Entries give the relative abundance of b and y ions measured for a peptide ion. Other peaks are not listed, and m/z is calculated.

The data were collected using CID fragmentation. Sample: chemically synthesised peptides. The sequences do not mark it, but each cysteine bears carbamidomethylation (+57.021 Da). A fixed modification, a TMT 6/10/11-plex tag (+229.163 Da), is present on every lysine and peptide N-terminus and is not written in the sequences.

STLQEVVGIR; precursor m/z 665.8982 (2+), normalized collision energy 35
288.203	2	y2
317.202	17	b1
345.224	10	y3
400.735	5	y7^2
418.250	19	b2
444.293	26	y4
457.277	5	y8^2
507.801	1	y9^2
531.334	29	b3
543.361	79	y5
659.393	17	b4
672.404	11	y6
788.435	100	b5
800.462	28	y7
887.504	56	b6
913.547	24	y8
986.572	45	b7
1014.594	33	y9
1043.593	43	b8
1156.677	23	b9

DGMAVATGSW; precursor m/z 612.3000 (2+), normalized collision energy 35
205.097	28	y1
292.129	15	y2
345.197	16	b1
349.151	16	y3
402.219	3	b2
450.198	52	y4
521.235	91	y5
533.259	23	b3
604.296	62	b4
620.304	12	y6
691.341	9	y7
703.365	100	b5
774.402	85	b6
875.449	44	b7
879.403	1	y9
932.471	27	b8
1019.503	76	b9

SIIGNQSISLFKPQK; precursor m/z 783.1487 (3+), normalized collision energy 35
301.197	1	y3^2
317.202	8	b1
376.276	15	y1
430.286	13	b2
479.826	6	y4^2
504.334	3	y2
543.370	15	b3
553.360	10	y5^2
600.392	9	b4
601.387	75	y3
609.902	10	y6^2
653.418	12	y7^2
709.960	4	y8^2
714.435	7	b5
753.476	8	y9^2
817.506	5	y10^2
842.493	7	b6
874.527	100	y11^2
903.038	26	y12^2
929.525	8	b7
958.645	15	y4
959.580	27	y13^2
986.585	8	b14^2
1016.122	6	y14^2
1042.609	6	b8
1105.713	11	y5
1129.641	5	b9
1218.797	3	y6
1242.725	3	b10
1305.829	7	y7
1389.794	6	b11
1747.052	1	b12

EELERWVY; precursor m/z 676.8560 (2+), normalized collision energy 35
281.150	3	y2
359.213	13	b1
433.232	2	y6^2
443.745	68	b5^2
467.229	3	y3
488.255	25	b2
536.785	46	b6^2
586.319	100	b7^2
601.339	16	b3
623.330	29	y4
730.382	38	b4
752.373	5	y5
865.457	23	y6
886.483	7	b5
994.499	16	y7
1072.562	3	b6
1171.631	3	b7